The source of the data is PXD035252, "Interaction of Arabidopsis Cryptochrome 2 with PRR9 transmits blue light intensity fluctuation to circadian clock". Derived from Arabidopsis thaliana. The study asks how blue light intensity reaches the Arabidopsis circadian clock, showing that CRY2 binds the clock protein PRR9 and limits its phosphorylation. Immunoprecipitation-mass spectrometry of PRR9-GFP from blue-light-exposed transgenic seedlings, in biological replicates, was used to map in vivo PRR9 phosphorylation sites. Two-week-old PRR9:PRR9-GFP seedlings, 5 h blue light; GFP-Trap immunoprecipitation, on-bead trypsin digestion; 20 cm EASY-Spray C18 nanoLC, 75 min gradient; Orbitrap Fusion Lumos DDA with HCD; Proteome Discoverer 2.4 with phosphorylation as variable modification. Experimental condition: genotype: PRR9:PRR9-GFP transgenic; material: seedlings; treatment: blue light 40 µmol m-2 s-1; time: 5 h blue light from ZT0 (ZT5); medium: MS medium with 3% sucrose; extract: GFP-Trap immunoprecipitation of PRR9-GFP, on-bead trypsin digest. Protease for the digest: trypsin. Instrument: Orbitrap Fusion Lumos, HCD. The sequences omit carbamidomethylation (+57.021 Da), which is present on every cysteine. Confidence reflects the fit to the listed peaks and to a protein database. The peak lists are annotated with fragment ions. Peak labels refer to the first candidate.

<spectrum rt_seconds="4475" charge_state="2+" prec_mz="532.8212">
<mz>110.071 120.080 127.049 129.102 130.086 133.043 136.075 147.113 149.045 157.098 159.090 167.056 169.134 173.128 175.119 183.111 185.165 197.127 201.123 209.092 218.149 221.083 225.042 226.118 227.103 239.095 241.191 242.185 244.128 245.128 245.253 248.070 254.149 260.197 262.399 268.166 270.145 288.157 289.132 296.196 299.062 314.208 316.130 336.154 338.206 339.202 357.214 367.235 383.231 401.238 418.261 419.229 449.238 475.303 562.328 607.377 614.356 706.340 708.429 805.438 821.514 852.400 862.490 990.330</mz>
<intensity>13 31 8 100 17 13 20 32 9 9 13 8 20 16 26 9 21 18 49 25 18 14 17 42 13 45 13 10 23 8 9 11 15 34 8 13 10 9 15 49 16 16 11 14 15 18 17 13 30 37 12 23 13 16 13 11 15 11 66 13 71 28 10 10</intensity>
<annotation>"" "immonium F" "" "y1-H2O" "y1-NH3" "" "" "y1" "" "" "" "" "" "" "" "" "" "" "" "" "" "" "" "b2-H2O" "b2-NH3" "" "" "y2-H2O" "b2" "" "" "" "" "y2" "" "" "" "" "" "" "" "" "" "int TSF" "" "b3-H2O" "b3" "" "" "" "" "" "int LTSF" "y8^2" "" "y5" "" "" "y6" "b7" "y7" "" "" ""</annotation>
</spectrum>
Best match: DKLTSFILK
Estimated confidence: high
Other contenders: nothing close
Molecular formula: C50H85N11O14
Precursor mass error: +0.1 ppm
Explained intensity: 41%
Backbone bonds with an ion: 6 of 8
Residues the ladder does not order: S5-I7